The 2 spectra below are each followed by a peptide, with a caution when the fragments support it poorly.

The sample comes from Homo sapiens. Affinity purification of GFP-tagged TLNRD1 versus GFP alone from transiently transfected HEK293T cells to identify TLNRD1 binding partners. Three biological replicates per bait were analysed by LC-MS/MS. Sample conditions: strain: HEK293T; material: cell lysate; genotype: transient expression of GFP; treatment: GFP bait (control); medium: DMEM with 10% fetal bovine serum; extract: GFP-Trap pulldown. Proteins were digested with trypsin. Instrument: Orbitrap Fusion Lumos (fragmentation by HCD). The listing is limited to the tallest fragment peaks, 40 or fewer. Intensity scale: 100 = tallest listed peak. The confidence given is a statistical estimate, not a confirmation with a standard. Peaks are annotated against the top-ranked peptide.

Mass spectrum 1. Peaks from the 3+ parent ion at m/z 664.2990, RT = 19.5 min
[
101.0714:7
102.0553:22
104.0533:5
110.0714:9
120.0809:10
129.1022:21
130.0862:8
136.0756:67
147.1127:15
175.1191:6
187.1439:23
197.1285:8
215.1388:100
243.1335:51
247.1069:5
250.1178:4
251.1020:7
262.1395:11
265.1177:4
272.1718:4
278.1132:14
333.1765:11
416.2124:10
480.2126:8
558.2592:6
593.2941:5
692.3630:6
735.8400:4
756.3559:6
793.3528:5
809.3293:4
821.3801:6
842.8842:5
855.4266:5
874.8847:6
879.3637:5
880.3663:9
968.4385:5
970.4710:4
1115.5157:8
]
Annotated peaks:
  147.11 y1
  262.14 y2
  333.18 y3
  480.21 y4
  593.29 y5
  756.36 y6
  855.43 y7
  735.84 y12 2+
  793.35 y13 2+
  874.88 y14 2+
  243.13 b2
  129.10 y1-H2O
  130.09 y1-NH3
  416.21 y4-CH4SO
  692.36 y6-CH4SO
  842.88 y14-CH4SO 2+
  215.14 a2
  250.12 internal YN-CO
  278.11 internal YN
  102.06 imm(E)
  104.05 imm(M)
  110.07 imm(H)
  136.08 imm(Y)
Hits: {"LEYN(deam)YNSHNVYIM(ox)ADK": 0.60, "LEYNYNSHN(deam)VYIM(ox)ADK": 0.30, "LEYNYN(deam)SHNVYIM(ox)ADK": 0.05}
From protein: Green fluorescent protein (GFP, P42212)
Residues: 141-156

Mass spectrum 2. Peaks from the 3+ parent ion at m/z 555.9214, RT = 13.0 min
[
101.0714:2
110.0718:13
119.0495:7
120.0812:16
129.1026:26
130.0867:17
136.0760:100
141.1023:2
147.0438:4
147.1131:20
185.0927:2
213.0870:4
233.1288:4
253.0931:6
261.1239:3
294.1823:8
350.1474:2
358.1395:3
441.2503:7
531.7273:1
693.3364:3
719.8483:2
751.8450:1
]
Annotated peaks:
  147.11 y1
  294.18 y2
  441.25 y3
  693.34 y5
  751.85 y11 2+
  261.12 b2
  129.10 y1-H2O
  130.09 y1-NH3
  719.85 y11-CH4SO 2+
  358.14 b3-H2O
  233.13 a2
  185.09 internal PD-CO
  213.09 internal PD
  253.09 internal DH
  350.15 internal PDH
  101.07 imm(Q)
  110.07 imm(H)
  120.08 imm(F)
  136.08 imm(Y)
Hits: {"YPDHM(ox)K(cam)QHDFFK": 0.40, "YPDH(cam)M(ox)KQHDFFK": 0.30}